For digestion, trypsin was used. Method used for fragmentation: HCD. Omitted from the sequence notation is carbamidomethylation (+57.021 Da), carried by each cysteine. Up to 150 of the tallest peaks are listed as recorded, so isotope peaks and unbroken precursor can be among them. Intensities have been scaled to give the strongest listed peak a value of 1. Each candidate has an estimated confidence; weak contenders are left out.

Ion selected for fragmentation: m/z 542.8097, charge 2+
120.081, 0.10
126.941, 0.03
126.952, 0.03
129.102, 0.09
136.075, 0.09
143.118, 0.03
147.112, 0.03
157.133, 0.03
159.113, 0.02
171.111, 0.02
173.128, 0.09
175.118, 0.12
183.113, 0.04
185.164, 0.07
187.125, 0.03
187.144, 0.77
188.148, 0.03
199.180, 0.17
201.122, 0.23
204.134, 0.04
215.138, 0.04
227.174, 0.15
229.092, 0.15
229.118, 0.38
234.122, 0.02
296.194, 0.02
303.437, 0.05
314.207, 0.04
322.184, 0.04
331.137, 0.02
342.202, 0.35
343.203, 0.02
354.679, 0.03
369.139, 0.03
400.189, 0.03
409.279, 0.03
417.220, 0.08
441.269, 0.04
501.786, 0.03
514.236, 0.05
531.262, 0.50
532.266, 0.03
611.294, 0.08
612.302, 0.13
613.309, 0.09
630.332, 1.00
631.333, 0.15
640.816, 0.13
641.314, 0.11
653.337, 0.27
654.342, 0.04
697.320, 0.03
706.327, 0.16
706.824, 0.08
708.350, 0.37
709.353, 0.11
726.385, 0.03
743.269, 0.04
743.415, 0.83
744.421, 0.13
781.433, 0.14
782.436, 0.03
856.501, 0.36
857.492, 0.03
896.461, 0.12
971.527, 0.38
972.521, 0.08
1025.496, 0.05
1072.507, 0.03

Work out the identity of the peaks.
y1+ (175.12); y4+ (417.22); y5+ (531.26); y6+ (630.33); y7+ (743.42); y8+ (856.50); y9+ (971.53); b2+ (229.12); b3+ (342.20); y4-NH3+ (400.19); y5-NH3+ (514.24); y7-NH3+ (726.39); a2+ (201.12); a3+ (314.21); int(IL-CO) (199.18); int(IL) (227.17); int(NN) (229.09); int(DILV) (441.27); b3+ M+1 (343.20); y5+ M+1 (532.27); y6+ M+1 (631.33); y7+ M+1 (744.42)

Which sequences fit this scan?
IDILVNNGAR - very strong

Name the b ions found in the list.
b2 and b3.